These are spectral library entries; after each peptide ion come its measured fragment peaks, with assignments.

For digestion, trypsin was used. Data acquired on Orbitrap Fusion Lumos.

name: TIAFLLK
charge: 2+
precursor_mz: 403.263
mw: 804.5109
mz_values: [101.071, 120.081, 129.102, 130.086, 142.122, 143.117, 147.113, 157.133, 169.133, 175.118, 185.128, 186.124, 187.144, 200.103, 215.138, 233.164, 242.186, 260.196, 261.159, 286.176, 287.175, 298.211, 324.911, 325.905, 332.196, 407.265, 417.287, 445.279, 520.346, 591.385, 704.466]
intensity_values: [79, 135, 71, 43, 57, 41, 123, 85, 17, 13, 146, 14, 999, 25, 72, 75, 27, 153, 52, 14, 44, 15, 16, 17, 263, 192, 12, 16, 50, 270, 15]
assignment: [null, "F immonium", "y1-H2O", "y1-NH3", null, null, "y1", "internal IA-CO", null, null, "internal IA", null, "a2", null, "b2", "internal FL-CO", "y2-H2O", "y2", "internal FL", "b3", null, null, null, null, "internal IAF", null, null, "internal IAFL", "y4", "y5", "y6"]
Posterior probability: 0.95

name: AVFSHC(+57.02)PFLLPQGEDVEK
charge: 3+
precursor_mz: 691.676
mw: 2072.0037
mz_values: [120.081, 129.102, 143.118, 147.113, 178.201, 187.144, 215.139, 226.118, 276.154, 294.181, 375.224, 412.186, 490.250, 527.208, 532.196, 542.275, 626.277, 674.306, 676.312, 686.396, 702.300, 748.323, 755.320, 787.343, 804.368, 883.411, 884.401, 889.401, 901.425, 910.420, 918.427, 946.421, 960.440, 1014.500, 1014.508, 1031.513, 1039.458, 1059.505, 1168.502, 1172.590]
intensity_values: [48, 69, 66, 48, 30, 300, 82, 63, 30, 36, 34, 37, 44, 106, 48, 37, 47, 50, 202, 47, 257, 57, 53, 85, 72, 35, 49, 32, 999, 52, 155, 271, 43, 30, 33, 103, 91, 251, 216, 66]
assignment: ["F immonium", "y1-H2O", "a2", "y1", null, null, null, "internal PQ", "y2", null, "y3", null, "y4", "internal PQGED", "internal FSHC(+57.02)", "b5", "internal PQGEDV", "a6", "y6", null, "b6", null, null, "y7-NH3", "y7", "y8-H2O", "y8-NH3", null, "y8", null, "a8", "b8", null, null, "y9", "a9", null, "b9", null, "b10"]
Posterior probability: 0.99

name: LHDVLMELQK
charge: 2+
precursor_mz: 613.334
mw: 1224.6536
mz_values: [104.053, 110.071, 120.081, 129.102, 130.086, 147.113, 166.061, 183.113, 201.123, 223.155, 229.118, 234.123, 246.181, 251.150, 253.093, 257.161, 258.144, 275.171, 328.186, 366.176, 374.174, 388.255, 465.245, 517.297, 578.330, 586.345, 588.268, 619.294, 648.338, 709.369, 720.339, 725.328, 761.421, 838.411, 860.491, 867.408, 975.516, 998.447, 1112.575, 1226.669]
intensity_values: [160, 328, 144, 189, 113, 223, 365, 122, 412, 291, 159, 329, 122, 999, 229, 129, 245, 164, 161, 403, 148, 246, 234, 150, 154, 639, 192, 103, 196, 123, 364, 170, 267, 346, 250, 314, 835, 245, 830, 600]
assignment: ["M immonium", "H immonium", null, "y1-H2O", "y1-NH3", "y1", null, null, null, "a2", null, null, null, "b2", "internal HD", "y2-H2O", "y2-NH3", "y2", "internal DVL", "b3", "internal LME", "y3", "b4", "y4", "b5", null, null, null, "y5", "b6", null, null, "y6", "b7", "y7", null, "y8", null, "y9", null]
Posterior probability: 0.99

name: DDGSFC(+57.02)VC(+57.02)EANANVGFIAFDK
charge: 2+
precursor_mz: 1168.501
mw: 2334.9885
mz_values: [120.080, 129.102, 133.043, 147.113, 165.101, 231.060, 232.112, 260.110, 262.138, 274.119, 288.083, 290.079, 308.105, 318.181, 330.092, 339.094, 357.103, 361.115, 375.115, 389.147, 389.217, 409.209, 458.163, 476.177, 480.245, 504.172, 546.200, 593.327, 664.203, 740.397, 742.282, 759.303, 797.419, 896.484, 1010.528, 1081.566, 1082.547, 1195.597, 1266.645, 1555.727]
intensity_values: [292, 96, 155, 179, 89, 186, 193, 97, 420, 100, 175, 142, 158, 193, 103, 131, 466, 116, 278, 132, 131, 490, 136, 108, 948, 211, 114, 385, 127, 249, 102, 84, 999, 370, 312, 150, 85, 279, 365, 289]
assignment: ["F immonium", "y1-H2O", "C(cam) immonium", "y1", null, "b2", null, null, "y2", null, "b3", "internal C(+57.02)E", "internal FC(+57.02)", "internal GFI", null, null, "b4-H2O", "internal C(+57.02)EA", "b4", "internal VC(+57.02)E", "internal GFIA", "y3", null, null, "y4", "b5-H2O", null, "y5", "b6-H2O", "y6", null, null, "y7", "y8", "y9", "y10", null, "y11", "y12", "y14"]
Posterior probability: 0.99